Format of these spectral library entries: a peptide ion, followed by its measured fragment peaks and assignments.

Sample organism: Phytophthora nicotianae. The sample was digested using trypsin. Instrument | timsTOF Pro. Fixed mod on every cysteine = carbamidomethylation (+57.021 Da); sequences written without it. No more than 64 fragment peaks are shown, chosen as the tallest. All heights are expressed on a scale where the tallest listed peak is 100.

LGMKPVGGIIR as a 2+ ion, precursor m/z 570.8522
(1140.700,100.00) [parent]
(711.456,79.54) [y7]
(839.549,10.68) [y8]
(1028.614,6.38)
(823.392,4.71)
(514.320,3.18)
(986.465,3.02)
(614.398,2.58) [y6]
(694.362,2.44)
(970.584,1.81) [y9]
(260.145,1.63) [int. MK]
(408.172,1.29)
(1123.672,1.24)
(420.798,1.24)
(740.417,1.21) [b8]
(430.256,1.19) [b4]
(292.167,1.07)
(1125.634,1.04)
Assignment confidence: 99%

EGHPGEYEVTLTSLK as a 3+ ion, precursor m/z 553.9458
(662.411,100.00) [y6]
(899.357,88.53) [b8]
(761.481,46.36) [y7]
(770.310,35.82) [b7]
(561.363,30.71) [y5]
(448.279,25.90) [y4]
(752.308,23.00) [b7-H2O]
(607.247,22.61) [b6]
(1081.478,14.31) [b10-H2O]
(998.422,13.89) [b9]
(891.524,12.89)
(1099.476,12.66) [b10]
(881.350,9.16) [b8-H2O]
(589.240,7.73) [b6-H2O]
(1642.817,7.64)
(532.802,7.15)
(871.361,7.07) [a8]
(872.388,6.40)
(371.662,6.12)
(644.401,5.70) [y6-H2O]
(1000.431,5.40)
(725.315,5.31)
(890.512,5.19) [y8]
(1318.705,4.62) [y12-H2O]
(397.250,4.00)
(981.412,3.94)
(743.475,3.85) [y7-H2O]
(447.191,3.85) [int. PGEY]
(385.208,3.63)
(347.236,3.63)
(601.347,3.58)
(544.775,3.51)
(548.612,3.27)
(742.320,3.21) [a7]
(648.392,3.04)
(385.657,2.99) [b7++]
(509.194,2.99)
(430.257,2.81)
(478.204,2.65) [b5]
(460.197,2.60) [b5-H2O]
(591.245,2.49)
(613.311,2.46)
(970.424,2.45) [a9]
(597.369,2.38)
(713.300,2.33)
(993.436,2.25)
(498.318,2.24)
(419.191,2.22)
(872.515,2.13) [y8-H2O]
(295.125,2.13) [b6-H2O++]
(1336.717,2.08) [y12]
(324.138,2.06)
(675.301,1.99) [int. PGEYEV]
(577.232,1.93)
(650.412,1.90)
(421.180,1.90) [b4]
(672.361,1.85)
(758.321,1.84)
(545.212,1.80)
(510.665,1.80)
(1137.744,1.76)
(1202.592,1.75)
(734.228,1.74)
(450.687,1.71)
Assignment confidence: 99%

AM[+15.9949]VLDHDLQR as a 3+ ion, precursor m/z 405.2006
(896.461,100.00) [y7]
(783.383,80.76) [y6]
(995.528,78.03) [y8]
(643.325,69.92)
(668.350,50.39) [y5]
(531.292,48.85) [y4]
(480.262,37.57)
(1142.571,36.13) [y9]
(1149.602,27.76)
(790.366,27.44)
(1078.570,26.34) [y9-CH4SO]
(416.265,14.48) [y3]
(482.262,13.84) [b5-CH4SO]
(808.379,11.42)
(906.449,9.05)
(727.311,9.03)
(439.734,8.62) [y7-H2O++]
(335.180,8.56)
(580.270,8.56)
(550.268,8.45)
(503.278,8.06)
(520.293,7.32)
(360.193,6.99)
(767.347,6.94)
(1005.513,6.70)
(650.342,6.69) [y5-H2O]
(384.541,6.53)
(541.280,6.26)
(734.372,6.19)
(780.374,5.97)
(596.290,5.97)
(334.685,5.59) [y5++]
(359.533,5.33)
(793.369,5.20)
(704.326,5.05)
(607.352,4.98)
(766.364,4.95) [y6-NH3]
(1022.512,4.94)
(627.293,4.91)
(747.380,4.79)
(396.698,4.71)
(333.189,4.69)
(533.300,4.66)
(453.726,4.58)
(576.266,4.44)
(1125.556,4.41) [y9-NH3]
(653.308,4.37)
(724.349,4.23)
(624.329,4.22)
(489.754,4.18) [y8-NH3++]
(634.280,4.14)
(417.263,4.13)
(303.127,3.94)
(821.449,3.93)
(681.290,3.90)
(531.776,3.79)
(438.249,3.68)
(660.311,3.67)
(646.352,3.63)
(448.202,3.63)
(549.287,3.58)
(619.350,3.54)
(581.291,3.51)
(649.218,3.49)
Assignment confidence: 90%

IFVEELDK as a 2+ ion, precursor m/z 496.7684
(732.381,100.00) [y6]
(879.449,81.30) [y7]
(633.314,28.76) [y5]
(604.343,6.63)
(586.274,6.52)
(504.267,6.23) [y4]
(375.226,4.42) [y3]
(717.426,3.84)
(489.267,3.80)
(358.161,3.12) [int. VEE]
(1468.443,3.00)
(714.367,2.70) [y6-H2O]
(861.439,2.64) [y7-H2O]
(676.413,2.56)
(509.336,2.54)
(600.295,2.36)
(781.415,2.20)
(890.432,2.17)
(233.167,2.15) [a2]
(765.471,2.05)
(726.385,2.02)
(664.342,1.97)
(305.115,1.95)
(480.217,1.95)
(262.141,1.94) [y2]
(763.442,1.92)
(753.411,1.89)
(505.237,1.82)
(822.478,1.78)
(608.345,1.74)
(691.328,1.64)
(249.158,1.54)
(343.184,1.54)
(488.265,1.48)
(371.233,1.30)
(632.589,1.29)
(410.158,1.29)
(863.435,1.25)
(780.438,1.23)
(618.341,1.22)
(708.370,1.19)
(597.286,1.15)
(443.259,1.12)
(881.195,1.09)
(588.212,1.08)
(749.405,1.08)
(742.350,1.05)
(439.870,1.02)
(229.130,1.01)
Assignment confidence: 99%